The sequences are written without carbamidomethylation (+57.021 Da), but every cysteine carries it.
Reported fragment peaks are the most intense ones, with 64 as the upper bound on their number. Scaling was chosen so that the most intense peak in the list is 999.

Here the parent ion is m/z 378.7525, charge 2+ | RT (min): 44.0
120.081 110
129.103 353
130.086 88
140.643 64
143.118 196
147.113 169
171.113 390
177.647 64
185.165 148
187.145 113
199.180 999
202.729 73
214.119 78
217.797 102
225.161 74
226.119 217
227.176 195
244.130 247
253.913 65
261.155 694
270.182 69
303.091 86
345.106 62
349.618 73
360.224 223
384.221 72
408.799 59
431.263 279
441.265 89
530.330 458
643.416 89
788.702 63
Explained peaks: 147.113 = y1 +K; 261.155 = y2 +N; 360.224 = y3 +V; 431.263 = y4 +A; 530.330 = y5 +V; 643.416 = y6 +I; 227.176 = b2 +II; 129.103 = y1-H2O; 130.086 = y1-NH3; 244.130 = y2-NH3; 199.180 = a2; 143.118 = internal VA-CO; 171.113 = internal VA; 214.119 = internal VN; 270.182 = internal VAV
Peptide candidates:
1) IIVAVNK (confidence 99%)
PTMs: none | Chemical formula: C35H65N9O9 | Calculated monoisotopic mass: 755.4905 Da | Mass error: -0.1 ppm | Intensity explained: 75% | Backbone bonds with an ion: 6 of 6 | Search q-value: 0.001 | Source protein: Elongation factor 1-alpha (SUP35, A0A8H4ID25) | Position in protein: 426-432 | Taxon: Aspergillus fumigatus | Observed mass: 755.490 Da

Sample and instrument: This one is from Aspergillus fumigatus CEA10. Digestion of the proteins employed trypsin. Run on Q Exactive HF.